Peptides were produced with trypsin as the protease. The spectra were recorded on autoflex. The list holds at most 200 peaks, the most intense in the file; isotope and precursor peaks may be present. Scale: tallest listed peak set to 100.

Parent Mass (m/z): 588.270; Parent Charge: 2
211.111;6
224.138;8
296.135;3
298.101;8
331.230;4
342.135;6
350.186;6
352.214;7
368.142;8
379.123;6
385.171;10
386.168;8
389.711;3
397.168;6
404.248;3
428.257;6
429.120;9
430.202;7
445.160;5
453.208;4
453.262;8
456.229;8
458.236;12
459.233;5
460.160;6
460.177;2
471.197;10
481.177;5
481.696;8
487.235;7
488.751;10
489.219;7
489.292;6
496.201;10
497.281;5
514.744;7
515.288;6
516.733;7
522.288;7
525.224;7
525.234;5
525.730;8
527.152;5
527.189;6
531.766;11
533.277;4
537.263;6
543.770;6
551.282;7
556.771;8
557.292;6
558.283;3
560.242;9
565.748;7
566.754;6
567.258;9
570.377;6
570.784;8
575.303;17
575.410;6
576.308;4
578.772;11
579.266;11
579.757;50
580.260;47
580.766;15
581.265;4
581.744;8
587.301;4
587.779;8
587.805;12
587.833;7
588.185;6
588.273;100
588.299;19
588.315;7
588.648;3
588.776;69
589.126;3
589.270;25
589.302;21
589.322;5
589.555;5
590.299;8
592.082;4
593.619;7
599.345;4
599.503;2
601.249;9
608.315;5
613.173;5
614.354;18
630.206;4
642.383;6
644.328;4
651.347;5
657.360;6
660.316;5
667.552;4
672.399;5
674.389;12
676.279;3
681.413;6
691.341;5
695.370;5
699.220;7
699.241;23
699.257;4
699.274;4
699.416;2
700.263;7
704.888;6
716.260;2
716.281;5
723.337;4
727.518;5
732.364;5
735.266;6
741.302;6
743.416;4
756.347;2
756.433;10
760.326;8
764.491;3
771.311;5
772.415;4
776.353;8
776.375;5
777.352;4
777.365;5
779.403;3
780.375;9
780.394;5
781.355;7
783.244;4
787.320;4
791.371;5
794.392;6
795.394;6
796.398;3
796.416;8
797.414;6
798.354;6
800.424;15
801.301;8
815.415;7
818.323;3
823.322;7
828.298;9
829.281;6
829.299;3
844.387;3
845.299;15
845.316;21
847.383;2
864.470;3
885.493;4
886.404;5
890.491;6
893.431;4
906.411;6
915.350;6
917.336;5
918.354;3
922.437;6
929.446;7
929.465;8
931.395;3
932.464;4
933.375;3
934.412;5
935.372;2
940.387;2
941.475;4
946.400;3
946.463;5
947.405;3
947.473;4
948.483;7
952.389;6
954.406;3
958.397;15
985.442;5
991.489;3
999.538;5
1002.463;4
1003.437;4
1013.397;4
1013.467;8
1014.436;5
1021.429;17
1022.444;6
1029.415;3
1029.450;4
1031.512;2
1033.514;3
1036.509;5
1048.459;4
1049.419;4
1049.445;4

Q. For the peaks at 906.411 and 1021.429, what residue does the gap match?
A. The interval measures 115.018 and matches aspartate (D), residue mass 115.027.

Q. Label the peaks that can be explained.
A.
331.230,y3+
368.142,b3-NH3+
385.171,b3+
557.292,y5-H2O+
558.283,y5-NH3+
575.303,y5+
576.308,y5+ isotope
579.266,parent-H2O++
579.757,parent-NH3++
580.260,parent-NH3++ isotope
580.766,parent-NH3++ 2nd isotope
581.265,parent-NH3++ 3rd isotope
588.273,parent++
601.249,b5+
699.241,b6-NH3+
716.281,b6+
791.371,y7+
828.298,b7-NH3+
829.299,b7-NH3+ isotope
845.316,b7+
906.411,y8+
940.387,b8-H2O+
958.397,b8+
1021.429,y9+

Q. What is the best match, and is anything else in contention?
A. (+26)-KDDTDDEIAK (prob. 0.85)

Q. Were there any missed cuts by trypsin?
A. The number of missed sites is 1: after K1.

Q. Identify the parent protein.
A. Calnexin (CANX, P27824), residues 90 to 99.